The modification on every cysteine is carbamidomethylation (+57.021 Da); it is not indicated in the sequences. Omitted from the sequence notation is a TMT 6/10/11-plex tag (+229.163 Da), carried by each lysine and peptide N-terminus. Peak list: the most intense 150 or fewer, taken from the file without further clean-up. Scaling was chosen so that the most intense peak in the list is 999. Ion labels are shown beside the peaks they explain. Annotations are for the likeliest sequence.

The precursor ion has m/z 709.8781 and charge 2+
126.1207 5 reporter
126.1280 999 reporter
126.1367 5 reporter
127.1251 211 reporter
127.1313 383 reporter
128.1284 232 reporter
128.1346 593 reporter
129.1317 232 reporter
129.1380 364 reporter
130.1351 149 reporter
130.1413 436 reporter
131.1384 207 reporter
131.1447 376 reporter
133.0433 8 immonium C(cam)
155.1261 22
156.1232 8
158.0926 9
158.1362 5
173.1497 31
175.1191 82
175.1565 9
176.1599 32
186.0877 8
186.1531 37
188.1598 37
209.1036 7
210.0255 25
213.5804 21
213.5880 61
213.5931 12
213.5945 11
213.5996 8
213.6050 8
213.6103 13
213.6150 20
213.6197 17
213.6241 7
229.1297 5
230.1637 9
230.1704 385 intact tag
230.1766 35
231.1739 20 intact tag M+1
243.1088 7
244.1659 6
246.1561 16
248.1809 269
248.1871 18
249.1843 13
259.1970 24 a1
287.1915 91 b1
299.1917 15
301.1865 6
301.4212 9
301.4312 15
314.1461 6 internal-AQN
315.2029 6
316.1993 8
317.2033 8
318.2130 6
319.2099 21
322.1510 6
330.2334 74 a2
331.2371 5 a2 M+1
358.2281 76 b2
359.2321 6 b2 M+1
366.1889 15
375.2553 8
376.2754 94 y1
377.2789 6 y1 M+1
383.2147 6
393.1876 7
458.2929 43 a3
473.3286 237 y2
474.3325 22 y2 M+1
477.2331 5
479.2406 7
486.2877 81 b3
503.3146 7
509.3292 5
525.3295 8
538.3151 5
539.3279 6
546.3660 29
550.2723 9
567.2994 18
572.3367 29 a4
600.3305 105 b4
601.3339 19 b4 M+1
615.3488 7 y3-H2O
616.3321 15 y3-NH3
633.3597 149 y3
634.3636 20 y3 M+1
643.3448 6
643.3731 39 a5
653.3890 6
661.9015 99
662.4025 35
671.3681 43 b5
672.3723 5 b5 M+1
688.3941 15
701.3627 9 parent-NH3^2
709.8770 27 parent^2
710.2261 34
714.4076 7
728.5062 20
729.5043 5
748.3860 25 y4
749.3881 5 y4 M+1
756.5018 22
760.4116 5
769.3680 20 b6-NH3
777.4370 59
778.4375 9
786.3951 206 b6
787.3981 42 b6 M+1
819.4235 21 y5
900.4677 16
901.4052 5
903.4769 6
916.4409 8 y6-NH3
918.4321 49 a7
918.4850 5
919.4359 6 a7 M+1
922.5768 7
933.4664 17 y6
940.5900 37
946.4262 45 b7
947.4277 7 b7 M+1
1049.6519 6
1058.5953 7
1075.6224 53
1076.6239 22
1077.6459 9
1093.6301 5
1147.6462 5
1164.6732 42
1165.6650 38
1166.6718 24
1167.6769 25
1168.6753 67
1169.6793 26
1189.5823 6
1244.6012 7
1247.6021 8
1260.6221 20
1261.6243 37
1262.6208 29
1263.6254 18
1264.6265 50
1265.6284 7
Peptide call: GAQNADCPK
Reliability: almost certain, 99%
Formula: C53[13C]8H101N15[15N]2O19S | Share of listed intensity explained: 76% | Protein match: Isoaspartyl peptidase/L-asparaginase (Asrgl1, Q8C0M9) | Position in protein: 173-181 | Taxon: Mus musculus | Observed mass: 1417.742 Da

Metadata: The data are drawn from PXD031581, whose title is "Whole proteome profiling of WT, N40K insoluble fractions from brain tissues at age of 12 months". The analysed material came from Mus musculus. Sample conditions: run type: fraction series; material: hippocampus; time: 12 months of age; extract: RIPA-insoluble fraction (8 M urea, 2% SDS); tmt mix: wild type and N40K transgenic; fraction: 32. The proteins were cleaved with trypsin. Run on Q Exactive HF, fragmented with HCD.